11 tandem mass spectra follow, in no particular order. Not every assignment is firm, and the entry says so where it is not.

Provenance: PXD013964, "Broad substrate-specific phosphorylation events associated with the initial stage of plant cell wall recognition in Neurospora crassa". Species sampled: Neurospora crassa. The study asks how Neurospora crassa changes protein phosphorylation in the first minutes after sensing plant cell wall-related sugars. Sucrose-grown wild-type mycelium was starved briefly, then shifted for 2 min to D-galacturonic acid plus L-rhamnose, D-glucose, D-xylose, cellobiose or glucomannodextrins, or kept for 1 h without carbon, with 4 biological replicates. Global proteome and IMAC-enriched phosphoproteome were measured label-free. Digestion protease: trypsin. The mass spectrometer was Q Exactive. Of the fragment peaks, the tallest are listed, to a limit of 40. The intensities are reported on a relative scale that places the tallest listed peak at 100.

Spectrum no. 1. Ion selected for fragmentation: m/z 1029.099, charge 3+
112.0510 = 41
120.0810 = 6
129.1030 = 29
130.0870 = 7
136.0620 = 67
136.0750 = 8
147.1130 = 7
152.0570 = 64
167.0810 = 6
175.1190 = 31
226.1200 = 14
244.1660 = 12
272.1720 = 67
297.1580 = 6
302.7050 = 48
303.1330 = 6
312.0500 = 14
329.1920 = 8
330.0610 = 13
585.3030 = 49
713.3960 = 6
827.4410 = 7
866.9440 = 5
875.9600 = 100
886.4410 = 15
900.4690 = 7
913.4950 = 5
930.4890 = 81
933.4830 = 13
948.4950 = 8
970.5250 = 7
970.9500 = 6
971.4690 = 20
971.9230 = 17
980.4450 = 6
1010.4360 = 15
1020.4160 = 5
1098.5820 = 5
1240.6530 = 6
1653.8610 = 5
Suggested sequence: S(ph)SS(ph)TESS(ph)TTINPPSTGAAAQGSLKPSEPR
Conf.: very weak
Alternative assignments: S(ph)S(ph)STESS(ph)TTINPPSTGAAAQGSLKPSEPR - very weak; S(ph)S(ph)STES(ph)STTINPPSTGAAAQGSLKPSEPR - very weak; S(ph)SS(ph)TES(ph)STTINPPSTGAAAQGSLKPSEPR - very weak
The site of the modification is ambiguous.
Measured neutral mass: 3084.275 Da
Peak annotations for the leading candidate: 175.12: y(1)+, 272.17: y(2)+, 585.30: y(5)+, 713.40: y(6)+, 913.50: y(8)+, 970.53: y(9)+, 1098.58: y(10)+, 1240.65: y(12)+, 1653.86: y(17)+, 827.44: y(17)++, 875.96: y(18)++, 866.94: y(18)-H2O++

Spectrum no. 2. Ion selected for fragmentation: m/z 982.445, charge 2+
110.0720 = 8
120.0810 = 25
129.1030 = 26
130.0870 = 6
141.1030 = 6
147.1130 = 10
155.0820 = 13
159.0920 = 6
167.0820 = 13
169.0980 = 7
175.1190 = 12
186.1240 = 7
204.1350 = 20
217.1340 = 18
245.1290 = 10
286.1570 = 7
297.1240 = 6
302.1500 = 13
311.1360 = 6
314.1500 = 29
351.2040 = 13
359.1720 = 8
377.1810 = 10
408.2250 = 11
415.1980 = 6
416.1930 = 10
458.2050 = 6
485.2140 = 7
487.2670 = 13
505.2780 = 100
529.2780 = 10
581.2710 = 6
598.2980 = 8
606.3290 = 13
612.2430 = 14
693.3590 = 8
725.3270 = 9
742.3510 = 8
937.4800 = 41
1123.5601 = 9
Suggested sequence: SGS(ph)PFGNLWPFSTPGFGK via the M+1 peak
Conf.: strong
Alternative assignments: S(ph)GSPFGNLWPFSTPGFGK via the M+1 peak - very weak
The site of the modification is ambiguous.
Molecular formula: C90H124N21O27P
Calculated monoisotopic mass: 1961.8713 Da
Measured neutral mass: 1962.875 Da (M+1 peak)
Residues whose order the peaks leave open: S1-L8, P10-F11
Peak annotations for the leading candidate: 147.11: y(1)+, 204.14: y(2)+, 351.20: y(3)+, 408.23: y(4)+, 505.28: y(5)+, 606.33: y(6)+, 693.36: y(7)+, 937.48: y(9)+, 1123.56: y(10)+, 129.10: y(1)-H2O+, 130.09: y(1)-NH3+, 186.12: y(2)-H2O+, 311.14: b(4)-H3PO4+, 458.21: b(5)-H3PO4+, 742.35: b(8)-H3PO4+, 155.08: int(PG), 217.13: int(PF-CO), 245.13: int(PF), 302.15: int(PFG), 359.17: int(PGFG), 416.19: int(PFGN), 529.28: int(PFGNL), 120.08: immonium F, 159.09: immonium W

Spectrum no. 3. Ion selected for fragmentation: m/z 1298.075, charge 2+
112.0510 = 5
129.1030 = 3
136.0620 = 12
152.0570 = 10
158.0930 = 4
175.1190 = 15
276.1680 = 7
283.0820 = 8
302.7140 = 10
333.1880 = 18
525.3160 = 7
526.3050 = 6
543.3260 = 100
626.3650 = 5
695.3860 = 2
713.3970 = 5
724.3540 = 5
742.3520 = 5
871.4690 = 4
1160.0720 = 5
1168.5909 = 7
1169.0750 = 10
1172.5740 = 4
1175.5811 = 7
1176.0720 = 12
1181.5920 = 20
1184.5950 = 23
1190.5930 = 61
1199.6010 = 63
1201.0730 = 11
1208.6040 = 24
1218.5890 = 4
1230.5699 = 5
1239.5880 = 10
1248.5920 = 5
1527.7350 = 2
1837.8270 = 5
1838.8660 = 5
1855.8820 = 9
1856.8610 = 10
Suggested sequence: ENTSGPRPYAQTGVS(ph)GTST(ph)PIGTR via the M+1 peak
Conf.: very weak
Alternative assignments: ENTSGPRPYAQT(ph)GVSGTST(ph)PIGTR via the M+1 peak - very weak; ENTSGPRPY(ph)AQTGVSGTST(ph)PIGTR via the M+1 peak - very weak; ENTS(ph)GPRPYAQTGVSGTST(ph)PIGTR via the M+1 peak - very weak
The site of the modification is ambiguous.
Measured neutral mass: 2594.135 Da (M+1 peak)
Peak annotations for the leading candidate: 175.12: y(1)+, 276.17: y(2)+, 333.19: y(3)+, 543.33: y(5)+, 742.35: b(7)+, 158.09: y(1)-NH3+, 525.32: y(5)-H2O+, 526.31: y(5)-NH3+, 626.37: y(6)-H3PO4+, 713.40: y(7)-H3PO4+, 871.47: y(9)-H3PO4+, 1527.74: b(15)-H3PO4+, 1248.59: parent-H3PO4++

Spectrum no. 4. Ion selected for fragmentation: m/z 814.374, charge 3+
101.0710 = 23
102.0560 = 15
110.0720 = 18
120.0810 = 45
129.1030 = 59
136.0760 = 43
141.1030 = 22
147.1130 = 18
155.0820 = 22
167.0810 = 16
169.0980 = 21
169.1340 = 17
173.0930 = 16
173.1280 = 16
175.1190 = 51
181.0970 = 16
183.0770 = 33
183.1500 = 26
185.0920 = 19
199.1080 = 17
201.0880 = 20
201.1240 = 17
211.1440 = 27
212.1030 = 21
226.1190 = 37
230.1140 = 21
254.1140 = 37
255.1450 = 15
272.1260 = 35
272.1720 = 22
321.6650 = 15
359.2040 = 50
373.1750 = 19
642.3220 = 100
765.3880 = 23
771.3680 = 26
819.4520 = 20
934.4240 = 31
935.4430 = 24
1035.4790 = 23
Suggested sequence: KSSIVS(ph)ITTVT(ph)QTYEPADSPR via the M+1 peak
Conf.: very weak
Alternative assignments: KSSIVS(ph)ITT(ph)VTQTYEPADSPR via the M+1 peak - very weak; KSS(ph)IVSITTVT(ph)QTYEPADSPR via the M+1 peak - very weak; KSSIVSIT(ph)TVT(ph)QTYEPADSPR via the M+1 peak - very weak
The site of the modification is ambiguous.
Measured neutral mass: 2440.100 Da (M+1 peak)
Peak annotations for the leading candidate: 175.12: y(1)+, 272.17: y(2)+, 359.20: y(3)+, 642.32: y(6)+, 321.67: y(6)++, 771.37: y(7)+, 934.42: y(8)+, 1035.48: y(9)+, 255.15: y(2)-NH3+, 199.11: b(2)-NH3+, 101.07: immonium Q, 102.06: immonium E, 136.08: immonium Y

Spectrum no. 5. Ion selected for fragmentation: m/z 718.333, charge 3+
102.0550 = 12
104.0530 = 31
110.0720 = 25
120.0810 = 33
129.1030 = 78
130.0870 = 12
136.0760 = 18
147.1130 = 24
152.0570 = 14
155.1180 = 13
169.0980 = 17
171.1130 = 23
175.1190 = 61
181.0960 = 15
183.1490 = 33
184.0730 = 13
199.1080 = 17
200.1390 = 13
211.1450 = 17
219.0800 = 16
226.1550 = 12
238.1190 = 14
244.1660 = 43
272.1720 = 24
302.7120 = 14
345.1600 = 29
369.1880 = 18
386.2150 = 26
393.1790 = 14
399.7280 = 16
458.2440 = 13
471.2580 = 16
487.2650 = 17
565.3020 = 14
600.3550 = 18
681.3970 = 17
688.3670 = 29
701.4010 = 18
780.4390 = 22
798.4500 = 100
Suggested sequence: VDS(ph)PALDMSMNIPTLTPNR via the M+1 peak
Conf.: moderate
Alternative assignments: VDSPALDMS(ph)MNIPTLTPNR via the M+1 peak - very weak
The site of the modification is ambiguous.
Measured neutral mass: 2151.977 Da (M+1 peak)
Peak annotations for the leading candidate: 175.12: y(1)+, 386.22: y(3)+, 487.27: y(4)+, 600.36: y(5)+, 701.40: y(6)+, 798.45: y(7)+, 399.73: y(7)++, 369.19: y(3)-NH3+, 780.44: y(7)-H2O+, 565.30: b(6)-H3PO4+, 104.05: immonium M

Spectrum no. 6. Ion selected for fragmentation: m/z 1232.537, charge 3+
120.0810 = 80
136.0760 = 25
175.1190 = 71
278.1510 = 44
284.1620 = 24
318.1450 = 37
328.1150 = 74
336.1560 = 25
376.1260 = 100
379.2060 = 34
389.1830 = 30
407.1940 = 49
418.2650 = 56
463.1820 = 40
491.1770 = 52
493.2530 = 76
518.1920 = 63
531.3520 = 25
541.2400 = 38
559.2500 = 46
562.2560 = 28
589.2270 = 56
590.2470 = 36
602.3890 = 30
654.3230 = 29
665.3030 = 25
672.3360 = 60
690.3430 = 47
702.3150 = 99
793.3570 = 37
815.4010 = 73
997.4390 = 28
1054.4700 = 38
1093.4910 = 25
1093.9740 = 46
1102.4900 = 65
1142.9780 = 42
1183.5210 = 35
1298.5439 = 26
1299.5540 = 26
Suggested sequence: STFAST(ph)IIPDDYVPPTPNNGLDDEGGFGAGDNGFR via the M+2 peak
Conf.: moderate
Alternative assignments: STFASTIIPDDY(ph)VPPTPNNGLDDEGGFGAGDNGFR via the M+2 peak - very weak; STFAS(ph)TIIPDDYVPPTPNNGLDDEGGFGAGDNGFR via the M+2 peak - very weak
The site of the modification is ambiguous.
Measured neutral mass: 3694.589 Da (M+2 peak)
Peak annotations for the leading candidate: 175.12: y(1)+, 379.21: y(3)+, 493.25: y(4)+, 665.30: y(6)+, 793.36: y(8)+, 997.44: y(10)+, 1054.47: y(11)+, 1183.52: y(12)+, 1298.54: y(13)+, 1102.49: y(22)++, 336.16: b(3)+, 407.19: b(4)+, 1093.49: y(22)-H2O++, 1093.97: y(22)-NH3++, 318.15: b(3)-H2O+, 389.18: b(4)-H2O+, 690.34: b(7)-H3PO4+, 328.12: int(PDD), 491.18: int(PDDY), 590.25: int(PDDYV), 120.08: immonium F, 136.08: immonium Y, 1299.55: y(13)+ isotope

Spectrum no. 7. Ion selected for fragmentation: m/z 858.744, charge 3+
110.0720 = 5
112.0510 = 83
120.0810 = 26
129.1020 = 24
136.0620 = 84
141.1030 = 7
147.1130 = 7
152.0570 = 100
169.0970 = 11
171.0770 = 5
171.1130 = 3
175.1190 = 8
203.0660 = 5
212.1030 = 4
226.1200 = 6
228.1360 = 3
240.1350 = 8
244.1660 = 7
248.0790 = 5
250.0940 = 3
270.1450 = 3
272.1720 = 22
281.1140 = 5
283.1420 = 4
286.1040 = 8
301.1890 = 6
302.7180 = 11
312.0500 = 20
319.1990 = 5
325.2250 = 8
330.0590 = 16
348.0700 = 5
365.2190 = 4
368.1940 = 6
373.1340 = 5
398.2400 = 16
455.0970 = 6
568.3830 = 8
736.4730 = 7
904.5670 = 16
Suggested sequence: DSTSSTPESSAPAAQT(ph)APAPAPVKPK via the M+1 peak
Conf.: very weak
Alternative assignments: DSTSST(ph)PESSAPAAQTAPAPAPVKPK via the M+1 peak - very weak; DSTSSTPESS(ph)APAAQTAPAPAPVKPK via the M+1 peak - very weak
The site of the modification is ambiguous.
Measured neutral mass: 2573.210 Da (M+1 peak)
Peak annotations for the leading candidate: 147.11: y(1)+, 244.17: y(2)+, 568.38: y(5)+, 736.47: y(7)+, 904.57: y(9)+, 203.07: b(2)+, 129.10: y(1)-H2O+, 286.10: b(3)-H2O+, 373.13: b(4)-H2O+

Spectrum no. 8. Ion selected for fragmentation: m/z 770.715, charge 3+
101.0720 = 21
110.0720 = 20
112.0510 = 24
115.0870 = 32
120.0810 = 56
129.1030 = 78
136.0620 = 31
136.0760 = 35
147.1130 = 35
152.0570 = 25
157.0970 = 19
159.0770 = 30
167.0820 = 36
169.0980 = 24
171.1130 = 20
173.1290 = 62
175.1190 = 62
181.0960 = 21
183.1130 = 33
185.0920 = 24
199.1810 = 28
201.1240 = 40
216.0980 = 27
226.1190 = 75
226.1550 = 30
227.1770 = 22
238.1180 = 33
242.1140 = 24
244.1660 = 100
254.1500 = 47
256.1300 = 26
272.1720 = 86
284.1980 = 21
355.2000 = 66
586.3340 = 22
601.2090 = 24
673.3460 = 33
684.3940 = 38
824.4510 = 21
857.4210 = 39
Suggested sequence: LSAASTATPSAVASATAS(ph)PTLEPK via the M+1 peak
Conf.: weak
Alternative assignments: none found
Measured neutral mass: 2309.123 Da (M+1 peak)
Peak annotations: 147.11: y(1)+, 244.17: y(2)+, 684.39: y(6)+, 201.12: b(2)+, 129.10: y(1)-H2O+, 226.16: y(2)-H2O+, 355.20: y(3)-H2O+, 824.45: y(8)-H3PO4+, 183.11: b(2)-H2O+, 254.15: b(3)-H2O+, 173.13: a(2)+, 238.12: int(PSA-H2O), 256.13: int(PSA)

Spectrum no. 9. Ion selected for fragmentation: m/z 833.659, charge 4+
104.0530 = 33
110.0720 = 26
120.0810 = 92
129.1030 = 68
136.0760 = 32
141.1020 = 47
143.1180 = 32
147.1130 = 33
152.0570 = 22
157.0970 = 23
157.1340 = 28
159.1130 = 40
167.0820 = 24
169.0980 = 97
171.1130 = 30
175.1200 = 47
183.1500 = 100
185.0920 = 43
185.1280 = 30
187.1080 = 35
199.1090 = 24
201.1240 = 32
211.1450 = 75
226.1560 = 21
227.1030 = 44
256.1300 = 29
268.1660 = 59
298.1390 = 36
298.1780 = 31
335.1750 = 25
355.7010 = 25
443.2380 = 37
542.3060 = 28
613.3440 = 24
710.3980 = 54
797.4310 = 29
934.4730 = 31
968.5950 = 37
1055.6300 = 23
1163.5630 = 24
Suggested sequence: SVSPAPSMPLPAVMPIEAS(ph)PKPHSSSYGLGMK via the M+1 peak
Conf.: weak
Alternative assignments: SVS(ph)PAPSMPLPAVMPIEASPKPHSSSYGLGMK via the M+1 peak - very weak
The site of the modification is ambiguous.
Measured neutral mass: 3330.607 Da (M+1 peak)
Peak annotations for the leading candidate: 147.11: y(1)+, 335.18: y(3)+, 1163.56: y(11)+, 187.11: b(2)+, 129.10: y(1)-H2O+, 934.47: y(18)-H3PO4++, 169.10: b(2)-H2O+, 256.13: b(3)-H2O+, 159.11: a(2)+, 268.17: int(PAV), 104.05: immonium M, 110.07: immonium H, 136.08: immonium Y

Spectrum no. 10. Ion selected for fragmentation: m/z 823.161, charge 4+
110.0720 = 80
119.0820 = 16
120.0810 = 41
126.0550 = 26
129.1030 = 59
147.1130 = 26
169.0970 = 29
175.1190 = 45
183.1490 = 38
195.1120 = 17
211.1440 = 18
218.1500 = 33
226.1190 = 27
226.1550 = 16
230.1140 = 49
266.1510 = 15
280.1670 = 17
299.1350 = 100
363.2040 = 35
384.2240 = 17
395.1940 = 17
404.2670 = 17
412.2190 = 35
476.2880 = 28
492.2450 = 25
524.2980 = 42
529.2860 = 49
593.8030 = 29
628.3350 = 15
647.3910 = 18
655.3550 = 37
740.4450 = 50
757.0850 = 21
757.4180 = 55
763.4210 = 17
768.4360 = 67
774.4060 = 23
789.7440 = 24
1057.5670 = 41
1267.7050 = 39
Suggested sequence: SRPVSQLPPPAEPISSSGFPS(ph)PATTHAHLNK via the M+2 peak
Conf.: weak
Alternative assignments: SRPVSQLPPPAEPISSSGFPSPAT(ph)THAHLNK via the M+2 peak - very weak
The site of the modification is ambiguous.
Measured neutral mass: 3288.615 Da (M+2 peak)
Peak annotations for the leading candidate: 147.11: y(1)+, 655.36: b(6)+, 768.44: b(7)+, 129.10: y(1)-H2O+, 628.34: y(12)-H3PO4++, 740.45: a(7)+, 110.07: immonium H, 120.08: immonium F

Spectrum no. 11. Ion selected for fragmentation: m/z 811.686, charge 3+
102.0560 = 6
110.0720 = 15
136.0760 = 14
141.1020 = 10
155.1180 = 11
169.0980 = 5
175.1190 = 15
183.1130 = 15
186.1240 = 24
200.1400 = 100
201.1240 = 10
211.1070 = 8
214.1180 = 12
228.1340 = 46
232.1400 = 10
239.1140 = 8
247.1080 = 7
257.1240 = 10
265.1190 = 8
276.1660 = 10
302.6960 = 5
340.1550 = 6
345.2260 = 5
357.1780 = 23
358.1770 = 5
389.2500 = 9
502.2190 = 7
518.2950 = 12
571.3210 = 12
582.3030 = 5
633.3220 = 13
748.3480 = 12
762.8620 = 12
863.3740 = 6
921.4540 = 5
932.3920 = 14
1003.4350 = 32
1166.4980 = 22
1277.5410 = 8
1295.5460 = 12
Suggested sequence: NVETASDPTIVQQGS(ph)SS(ph)PELGR via the M+1 peak
Conf.: very weak
Alternative assignments: NVETASDPTIVQQGSS(ph)S(ph)PELGR via the M+1 peak - very weak; NVETAS(ph)DPTIVQQGSSS(ph)PELGR via the M+1 peak - very weak; NVET(ph)ASDPTIVQQGSSS(ph)PELGR via the M+1 peak - very weak
The site of the modification is ambiguous.
Measured neutral mass: 2432.036 Da (M+1 peak)
Peak annotations for the leading candidate: 175.12: y(1)+, 232.14: y(2)+, 345.23: y(3)+, 571.32: y(5)+, 214.12: b(2)+, 186.12: a(2)+, 102.06: immonium E